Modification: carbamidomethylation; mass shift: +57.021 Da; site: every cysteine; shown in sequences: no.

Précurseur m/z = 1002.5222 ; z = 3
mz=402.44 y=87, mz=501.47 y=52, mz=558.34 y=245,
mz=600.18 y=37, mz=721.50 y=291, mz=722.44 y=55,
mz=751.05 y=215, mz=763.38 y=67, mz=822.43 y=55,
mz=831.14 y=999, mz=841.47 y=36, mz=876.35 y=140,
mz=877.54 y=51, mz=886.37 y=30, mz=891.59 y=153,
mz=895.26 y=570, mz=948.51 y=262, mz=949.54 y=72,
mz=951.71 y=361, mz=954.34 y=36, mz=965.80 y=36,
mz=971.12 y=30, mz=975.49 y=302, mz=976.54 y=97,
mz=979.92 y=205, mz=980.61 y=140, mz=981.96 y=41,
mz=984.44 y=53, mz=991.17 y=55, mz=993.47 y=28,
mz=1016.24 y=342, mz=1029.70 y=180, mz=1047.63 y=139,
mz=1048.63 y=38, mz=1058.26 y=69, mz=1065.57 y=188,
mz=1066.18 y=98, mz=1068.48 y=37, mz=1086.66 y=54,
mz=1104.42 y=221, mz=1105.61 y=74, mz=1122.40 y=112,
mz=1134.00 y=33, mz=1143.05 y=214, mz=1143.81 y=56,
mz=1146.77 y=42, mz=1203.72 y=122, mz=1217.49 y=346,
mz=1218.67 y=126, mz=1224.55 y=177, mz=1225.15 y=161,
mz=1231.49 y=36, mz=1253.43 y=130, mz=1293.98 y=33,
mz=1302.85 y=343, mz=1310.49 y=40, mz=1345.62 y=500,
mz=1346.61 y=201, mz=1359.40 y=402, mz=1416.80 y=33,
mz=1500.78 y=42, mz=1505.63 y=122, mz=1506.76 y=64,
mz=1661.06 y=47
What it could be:
- LM(+15.99)EPIYLVEIQCPEQVVGGIYGVLNR - 70%
- LMEP(+15.99)IYLVEIQCPEQVVGGIYGVLNR - 30%
The doubt is over which residue is modified.
Organism: Homo sapiens
Precursor neutral mass: 3004.545 Da
Peak annotations (top candidate):
* 831.14 = y15^2
* 895.26 = y16^2
* 1345.62 = b11
* 1359.40 = b24^2
* 951.71 = y17^2
* 1217.49 = b10
* 1302.85 = b23^2
* 1016.24 = y18^2
* 975.49 = b8
* 721.50 = y6
* 948.51 = y9
* 558.34 = y5
* 1104.42 = b9
* 751.05 = y14^2
* 1143.05 = b20^2
* 979.92 = b16^2
* 1346.61 = b11 M+1
* 1065.57 = y19^2
* 1029.70 = b17^2
* 1224.55 = b21^2
* 891.59 = y8
* 876.35 = b7
* 1047.63 = y10
* 1253.43 = b22^2
* 1218.67 = b10 M+1
* 1203.72 = y21^2
* 1505.63 = b12
* 1122.40 = y20^2
* 976.54 = b8 M+1
* 402.44 = y3
* 1105.61 = b9 M+1
* 949.54 = y9 M+1
* 1058.26 = b18^2
* 763.38 = b6
* 1506.76 = b12 M+1
* 722.44 = y6 M+1
* 501.47 = y4
* 877.54 = b7 M+1
* 1500.78 = y14
* 1146.77 = y11
* 1048.63 = y10 M+1
* 600.18 = b5
* 1134.00 = b20-H2O^2
* 971.12 = b16-H2O^2

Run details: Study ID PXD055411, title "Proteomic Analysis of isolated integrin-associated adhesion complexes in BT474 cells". The material is from Homo sapiens. Instrument = LTQ FT. Fragment tolerance: 0.5 m/z.